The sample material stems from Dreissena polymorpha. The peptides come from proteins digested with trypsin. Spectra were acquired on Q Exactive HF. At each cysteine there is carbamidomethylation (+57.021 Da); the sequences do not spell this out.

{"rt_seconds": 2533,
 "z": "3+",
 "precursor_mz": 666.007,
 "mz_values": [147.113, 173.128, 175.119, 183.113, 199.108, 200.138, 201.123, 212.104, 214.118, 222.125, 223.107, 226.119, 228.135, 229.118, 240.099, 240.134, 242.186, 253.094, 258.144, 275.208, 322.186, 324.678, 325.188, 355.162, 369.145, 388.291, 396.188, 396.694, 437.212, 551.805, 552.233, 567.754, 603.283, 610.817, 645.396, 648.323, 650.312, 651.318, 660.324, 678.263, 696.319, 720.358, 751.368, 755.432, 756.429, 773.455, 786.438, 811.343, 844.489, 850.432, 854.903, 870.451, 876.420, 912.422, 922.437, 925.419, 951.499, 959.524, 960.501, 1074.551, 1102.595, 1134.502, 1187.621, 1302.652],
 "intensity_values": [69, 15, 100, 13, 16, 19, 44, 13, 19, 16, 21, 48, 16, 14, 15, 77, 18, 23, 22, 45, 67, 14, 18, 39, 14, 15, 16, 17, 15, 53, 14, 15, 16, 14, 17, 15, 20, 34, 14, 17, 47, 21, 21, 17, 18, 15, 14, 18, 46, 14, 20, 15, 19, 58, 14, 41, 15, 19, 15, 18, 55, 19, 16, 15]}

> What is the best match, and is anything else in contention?
EKDLAHDLDDAQQELKK
Estimated probability: 0.99

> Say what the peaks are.
147.113 -> y1; 275.208 -> y2; 388.291 -> y3; 645.396 -> y5; 773.455 -> y6; 844.489 -> y7; 959.524 -> y8; 1074.551 -> y9; 1187.621 -> y10; 1302.652 -> y11; 720.358 -> y12²⁺; 258.144 -> b2; 755.432 -> y6-H2O; 756.429 -> y6-NH3; 240.134 -> b2-H2O; 355.162 -> b3-H2O; 396.188 -> b7-H2O²⁺; 1134.502 -> b10-H2O; 567.754 -> b10-H2O²⁺; 603.283 -> b11-H2O²⁺; 660.324 -> parent-NH3³⁺; 322.186 -> LAH internal; 437.212 -> DLAH internal